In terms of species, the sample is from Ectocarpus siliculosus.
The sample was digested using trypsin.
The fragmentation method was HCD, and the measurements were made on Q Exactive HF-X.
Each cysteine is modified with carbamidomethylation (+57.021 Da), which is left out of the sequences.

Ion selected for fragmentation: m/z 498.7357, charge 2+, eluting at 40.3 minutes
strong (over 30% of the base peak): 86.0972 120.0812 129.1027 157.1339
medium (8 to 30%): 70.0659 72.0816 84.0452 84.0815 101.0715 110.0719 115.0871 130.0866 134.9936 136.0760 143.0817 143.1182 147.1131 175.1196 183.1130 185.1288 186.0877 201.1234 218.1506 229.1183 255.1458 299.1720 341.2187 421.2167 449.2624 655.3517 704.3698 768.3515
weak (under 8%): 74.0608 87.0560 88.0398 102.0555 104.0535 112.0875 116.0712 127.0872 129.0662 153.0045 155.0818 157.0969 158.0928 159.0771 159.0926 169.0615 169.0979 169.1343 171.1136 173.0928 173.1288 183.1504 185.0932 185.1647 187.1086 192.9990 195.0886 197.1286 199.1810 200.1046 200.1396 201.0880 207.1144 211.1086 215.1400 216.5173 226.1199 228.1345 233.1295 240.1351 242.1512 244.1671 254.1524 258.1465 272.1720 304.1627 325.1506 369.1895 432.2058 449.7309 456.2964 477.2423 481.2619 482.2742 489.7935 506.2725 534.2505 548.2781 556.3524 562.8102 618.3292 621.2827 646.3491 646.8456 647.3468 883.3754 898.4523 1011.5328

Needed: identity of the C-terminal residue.
R, that is, arginine.

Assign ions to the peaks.
74.0608,immonium T
84.0452,immonium E-H2O
86.0972,immonium L/I
88.0398,immonium D
102.0555,immonium E
112.0875,immonium R-NH3
120.0812,immonium F
158.0928,y1-NH3
175.1196,y1
201.1234,a2
211.1086,b2-H2O
229.1183,b2
304.1627,y2
534.2505,y4
621.2827,y5
768.3515,y6
883.3754,y7

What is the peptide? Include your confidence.
* LDFSTEER - near certain
Likely interfering peptide: ALGQIIGHGVANSTR [z=3] - b2 185.1288, b3 242.1512, y4 477.2423, y5 548.2781, y6 647.3468, y7 704.3698, y9 898.4523, y10 1011.5328